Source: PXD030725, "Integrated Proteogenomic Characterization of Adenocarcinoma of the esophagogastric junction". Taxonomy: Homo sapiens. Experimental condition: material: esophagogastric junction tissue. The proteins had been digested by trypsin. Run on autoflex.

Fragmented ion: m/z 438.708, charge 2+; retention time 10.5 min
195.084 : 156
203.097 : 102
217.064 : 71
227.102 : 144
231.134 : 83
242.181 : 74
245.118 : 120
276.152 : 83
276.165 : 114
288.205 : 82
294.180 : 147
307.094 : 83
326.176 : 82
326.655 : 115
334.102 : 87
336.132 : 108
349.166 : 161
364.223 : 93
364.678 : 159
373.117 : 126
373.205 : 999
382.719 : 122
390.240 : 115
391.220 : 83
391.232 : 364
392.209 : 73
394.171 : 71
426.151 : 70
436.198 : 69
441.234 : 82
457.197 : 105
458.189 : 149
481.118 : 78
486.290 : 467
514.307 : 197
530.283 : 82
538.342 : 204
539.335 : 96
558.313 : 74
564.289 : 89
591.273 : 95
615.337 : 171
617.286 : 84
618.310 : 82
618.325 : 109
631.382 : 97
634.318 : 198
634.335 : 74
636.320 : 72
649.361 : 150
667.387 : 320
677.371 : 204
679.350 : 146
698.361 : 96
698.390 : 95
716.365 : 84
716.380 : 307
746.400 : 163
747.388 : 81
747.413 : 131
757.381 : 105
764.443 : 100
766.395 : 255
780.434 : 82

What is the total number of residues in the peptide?
A total of 7 residues.

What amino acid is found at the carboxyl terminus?
That is lysine (K).

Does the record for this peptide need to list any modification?
Yes, it carries carbamidomethylation on C1.

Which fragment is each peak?
- 276.152: y2
- 373.117: b3-H2O
- 373.205: y3
- 441.234: int TELP
- 486.290: y4
- 615.337: y5
- 698.361: y6-H2O
- 716.380: y6

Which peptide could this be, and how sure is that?
1. C[+57.0215]TELPEK 0.98

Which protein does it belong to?
Polyunsaturated fatty acid 5-lipoxygenase (ALOX5, P09917), residues 249 to 255.

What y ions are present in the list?
y2, y3, y4, y5 and y6.

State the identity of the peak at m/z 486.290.
The ion observed at m/z 486.290 is y4. It represents the last 4 residues (LPEK), charge 1+.